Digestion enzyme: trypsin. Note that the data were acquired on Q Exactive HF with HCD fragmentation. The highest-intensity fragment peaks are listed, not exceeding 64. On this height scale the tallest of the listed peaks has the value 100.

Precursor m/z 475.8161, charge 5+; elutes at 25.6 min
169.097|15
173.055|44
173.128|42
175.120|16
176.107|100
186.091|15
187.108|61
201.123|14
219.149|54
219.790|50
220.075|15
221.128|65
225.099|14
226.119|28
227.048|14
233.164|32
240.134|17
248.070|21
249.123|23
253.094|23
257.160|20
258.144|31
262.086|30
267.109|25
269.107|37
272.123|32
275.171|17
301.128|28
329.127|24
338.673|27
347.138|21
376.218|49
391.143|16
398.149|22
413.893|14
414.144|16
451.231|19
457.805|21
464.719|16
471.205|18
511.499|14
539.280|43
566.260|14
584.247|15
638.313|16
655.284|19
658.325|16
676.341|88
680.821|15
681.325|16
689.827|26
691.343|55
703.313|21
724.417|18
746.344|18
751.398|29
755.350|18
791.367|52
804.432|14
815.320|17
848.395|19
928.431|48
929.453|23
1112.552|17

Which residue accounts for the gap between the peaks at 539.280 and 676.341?
The gap amounts to 137.061; the matching residue is histidine (H) at residue mass 137.059.

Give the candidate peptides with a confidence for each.
1. GDVFTC[+57.0215]SVMHEALHN[+0.9840]HYTQK 99%

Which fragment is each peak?
275.171 [y2]; 376.218 [y3]; 539.280 [y4]; 676.341 [y5]; 338.673 [y5^2]; 226.119 [y5^3]; 791.367 [y6]; 928.431 [y7]; 464.719 [y7^2]; 1112.552 [y9]; 689.827 [y11^2]; 755.350 [y12^2]; 848.395 [y14^2]; 173.055 [b2]; 272.123 [b3]; 257.160 [y2-18]; 258.144 [y2-17]; 658.325 [y5-18]; 680.821 [y11-18^2]; 681.325 [y11-17^2]; 746.344 [y12-18^2]; 329.127 [internal-C[+57.0215]SV-18]; 347.138 [internal-C[+57.0215]SV]; 398.149 [internal-MHE]; 451.231 [internal-HEAL]

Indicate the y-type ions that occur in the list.
y2, y3, y4, y5, y6, y7, y9, y11, y12 and y14.

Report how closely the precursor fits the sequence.
Error -1.2 ppm vs. calculated m/z 475.8167.

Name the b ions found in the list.
b2 and b3.

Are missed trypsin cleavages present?
Missed sites: 0.